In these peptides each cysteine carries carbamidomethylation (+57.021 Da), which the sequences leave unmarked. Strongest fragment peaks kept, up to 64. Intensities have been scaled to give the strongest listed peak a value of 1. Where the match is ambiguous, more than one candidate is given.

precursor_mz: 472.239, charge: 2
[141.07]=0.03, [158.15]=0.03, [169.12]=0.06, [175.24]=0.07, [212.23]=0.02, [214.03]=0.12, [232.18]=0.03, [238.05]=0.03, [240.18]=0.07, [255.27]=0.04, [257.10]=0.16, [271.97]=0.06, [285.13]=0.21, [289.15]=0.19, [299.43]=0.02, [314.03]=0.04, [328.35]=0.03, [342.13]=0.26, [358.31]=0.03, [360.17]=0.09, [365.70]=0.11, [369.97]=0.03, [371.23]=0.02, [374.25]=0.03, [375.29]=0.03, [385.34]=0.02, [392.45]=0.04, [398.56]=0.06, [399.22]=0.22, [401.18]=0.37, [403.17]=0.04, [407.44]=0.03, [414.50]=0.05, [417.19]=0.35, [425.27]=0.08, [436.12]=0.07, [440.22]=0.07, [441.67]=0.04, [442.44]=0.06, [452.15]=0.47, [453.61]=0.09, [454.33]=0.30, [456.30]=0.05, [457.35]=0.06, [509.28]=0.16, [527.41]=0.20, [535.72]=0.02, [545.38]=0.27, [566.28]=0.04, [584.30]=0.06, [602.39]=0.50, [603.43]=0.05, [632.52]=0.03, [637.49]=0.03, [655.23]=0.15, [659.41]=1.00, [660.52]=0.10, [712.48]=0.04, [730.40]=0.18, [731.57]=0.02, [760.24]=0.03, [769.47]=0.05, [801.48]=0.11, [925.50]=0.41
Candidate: AAAAGGAGGAGGR
Certainty: firm
Alternative assignments: nothing close
Modified residues: none | Protein: Major ampullate spidroin 3C variant 1 (MaSp3C1, A0A8X6USJ2) | Protein's organism: Nephila pilipes | Residues the ladder does not order: A7-G8
Fragment matches:
158.15 y1-NH3
175.24 y1
214.03 b3
232.18 y2
257.10 a4
285.13 b4
289.15 y3
342.13 b5
360.17 y4
365.70 y10(2+)
371.23 a6
399.22 b6 or y5-H2O
401.18 y11(2+)
417.19 y5
452.15 b7-H2O
509.28 b8-H2O
527.41 b8
545.38 y7
566.28 b9-H2O
584.30 b9
602.39 y8
603.43 y8 iso1
655.23 b10
659.41 y9
660.52 y9 iso1
730.40 y10
731.57 y10 iso1
769.47 b12
801.48 y11

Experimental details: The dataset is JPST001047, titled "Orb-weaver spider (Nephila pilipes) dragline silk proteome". Origin (species): Nephila pilipes. Recorded for this sample: material: dragline silk. Proteolysis was carried out with trypsin. These spectra were measured on LTQ Orbitrap. Fragment masses are of low resolution, good to about 0.5 m/z.